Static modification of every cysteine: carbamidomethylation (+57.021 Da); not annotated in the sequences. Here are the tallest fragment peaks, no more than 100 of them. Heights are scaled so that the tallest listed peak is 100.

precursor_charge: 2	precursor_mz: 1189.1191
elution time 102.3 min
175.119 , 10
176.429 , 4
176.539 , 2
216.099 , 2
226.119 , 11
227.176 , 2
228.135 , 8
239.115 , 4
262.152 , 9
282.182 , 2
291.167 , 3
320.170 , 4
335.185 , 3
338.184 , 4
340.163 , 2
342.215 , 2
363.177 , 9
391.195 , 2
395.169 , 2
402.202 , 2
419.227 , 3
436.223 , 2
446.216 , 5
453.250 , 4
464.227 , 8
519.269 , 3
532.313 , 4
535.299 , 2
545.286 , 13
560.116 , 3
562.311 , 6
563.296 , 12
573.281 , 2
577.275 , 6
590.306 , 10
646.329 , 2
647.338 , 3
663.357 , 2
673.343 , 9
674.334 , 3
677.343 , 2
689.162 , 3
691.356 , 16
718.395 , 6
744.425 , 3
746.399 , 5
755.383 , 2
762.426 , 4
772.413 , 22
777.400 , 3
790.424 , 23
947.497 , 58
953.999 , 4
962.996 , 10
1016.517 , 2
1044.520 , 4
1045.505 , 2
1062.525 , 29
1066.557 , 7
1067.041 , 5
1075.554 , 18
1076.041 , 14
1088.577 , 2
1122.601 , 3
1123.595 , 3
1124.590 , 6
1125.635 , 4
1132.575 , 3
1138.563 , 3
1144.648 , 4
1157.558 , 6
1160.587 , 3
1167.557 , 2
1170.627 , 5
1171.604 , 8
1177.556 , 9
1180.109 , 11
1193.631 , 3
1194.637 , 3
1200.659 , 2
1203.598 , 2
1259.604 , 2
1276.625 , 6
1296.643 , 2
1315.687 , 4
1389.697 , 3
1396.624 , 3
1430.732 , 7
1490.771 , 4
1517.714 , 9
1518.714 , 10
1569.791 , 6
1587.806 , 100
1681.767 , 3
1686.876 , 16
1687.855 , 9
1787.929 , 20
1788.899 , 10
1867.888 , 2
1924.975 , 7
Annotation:
  175.119 y1
  262.152 y2
  391.195 y3
  577.275 y4
  777.400 y6
  947.497 y8
  1062.525 y9
  1177.556 y10
  1276.625 y11
  1389.697 y12
  1490.771 y13
  1587.806 y14
  1686.876 y15
  1787.929 y16
  1924.975 y17
  962.996 y17^2
  1075.554 y19^2
  1132.575 y20^2
  228.135 b2
  453.250 b4
  590.306 b5
  691.356 b6
  790.424 b7
  1430.732 b13
  1687.855 b16
  1044.520 y9-18
  1045.505 y9-17
  1259.604 y11-17
  1569.791 y14-18
  953.999 y17-18^2
  1066.557 y19-18^2
  1067.041 y19-17^2
  436.223 b4-17
  573.281 b5-17
  673.343 b6-18
  674.334 b6-17
  772.413 b7-18
  562.311 a5
  663.357 a6
  762.426 a7
  1180.109 prec-18^2
  226.119 internal PQ
  239.115 internal HT
  320.170 internal HTV-18
  338.184 internal HTV
  340.163 internal NPQ
  363.177 internal PQH
  464.227 internal PQHT
  563.296 internal PQHTV
Candidate peptides: {"LNPQHTVPTLVDDGLSIWESR": 0.90}
Elemental formula: C105H165N29O34
Monoisotopic mass: 2376.2074 Da
Precursor mass error: +6.8 ppm
Share of listed intensity explained: 73%
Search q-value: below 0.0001
Order not fixed by the main ion series: P3-Q4, G14-L15

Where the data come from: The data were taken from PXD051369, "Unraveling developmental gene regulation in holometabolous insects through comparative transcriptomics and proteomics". The sample derives from Bombyx mori. Recorded for this sample: material: whole animal; time: pupa, day 3 post-pupation; stage: pupa. Protein digestion was performed with trypsin. Recorded with HCD fragmentation (instrument: Orbitrap Exploris 480).